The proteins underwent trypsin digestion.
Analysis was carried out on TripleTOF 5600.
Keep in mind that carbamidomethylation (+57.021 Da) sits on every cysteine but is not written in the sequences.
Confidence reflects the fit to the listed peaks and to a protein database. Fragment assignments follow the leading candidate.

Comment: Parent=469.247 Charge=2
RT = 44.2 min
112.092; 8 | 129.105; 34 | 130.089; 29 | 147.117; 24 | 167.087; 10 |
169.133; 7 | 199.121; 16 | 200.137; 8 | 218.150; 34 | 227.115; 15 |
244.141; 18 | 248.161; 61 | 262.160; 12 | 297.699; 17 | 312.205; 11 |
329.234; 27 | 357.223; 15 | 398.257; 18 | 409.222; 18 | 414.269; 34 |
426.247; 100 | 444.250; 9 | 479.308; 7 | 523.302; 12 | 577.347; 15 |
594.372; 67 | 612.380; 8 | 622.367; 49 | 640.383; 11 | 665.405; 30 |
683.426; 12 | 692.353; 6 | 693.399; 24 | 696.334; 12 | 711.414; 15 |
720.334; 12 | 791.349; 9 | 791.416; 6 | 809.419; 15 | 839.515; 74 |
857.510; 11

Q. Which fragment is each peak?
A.
200.137	y2-H2O
218.150	y2
227.115	b2-NH3
244.141	b2
329.234	a3
357.223	b3
414.269	y4
426.247	b4-H3PO4
523.302	b5-H3PO4
622.367	b6-H3PO4
693.399	b7-H3PO4
720.334	b6

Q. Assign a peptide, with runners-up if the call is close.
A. RSIS(ph)PVAK - 99%